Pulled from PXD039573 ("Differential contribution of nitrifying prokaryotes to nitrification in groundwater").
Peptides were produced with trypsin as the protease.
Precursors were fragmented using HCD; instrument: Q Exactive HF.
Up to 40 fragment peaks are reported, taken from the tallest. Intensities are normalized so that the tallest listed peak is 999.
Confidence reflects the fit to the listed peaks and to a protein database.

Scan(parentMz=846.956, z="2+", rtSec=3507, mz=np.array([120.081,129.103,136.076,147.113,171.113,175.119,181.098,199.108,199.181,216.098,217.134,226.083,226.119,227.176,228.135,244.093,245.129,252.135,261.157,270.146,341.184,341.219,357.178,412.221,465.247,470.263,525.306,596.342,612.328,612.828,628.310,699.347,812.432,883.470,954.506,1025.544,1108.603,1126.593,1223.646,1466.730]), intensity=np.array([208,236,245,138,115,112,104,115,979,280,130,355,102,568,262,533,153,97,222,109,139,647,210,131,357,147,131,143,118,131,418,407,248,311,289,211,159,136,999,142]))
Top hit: IINEPTAAALAYGFNK (0.99)
Modified residues: none | Monoisotopic mass: 1691.8883 Da | Backbone bonds with an ion: 13 of 15
Fragment annotation: 120.081 immonium F, 129.103 y1-H2O, 136.076 immonium Y, 147.113 y1, 171.113 PT-CO internal, 181.098 PT-H2O internal, 199.108 PT internal, 199.181 a2, 216.098 NE-CO internal, 226.083 NE-H2O internal, 227.176 b2, 228.135 IN internal, 244.093 NE internal, 252.135 PTA-H2O internal, 261.157 y2, 270.146 PTA internal, 341.184 PTAA internal, 341.219 b3, 357.178 INE internal, 412.221 PTAAA internal, 465.247 y4, 470.263 b4, 525.306 PTAAAL internal, 612.328 y12++, 612.828 y12++ M+1, 628.310 y5, 699.347 y6, 812.432 y7, 883.470 y8, 954.506 y9, 1025.544 y10, 1126.593 y11, 1223.646 y12, 1466.730 y14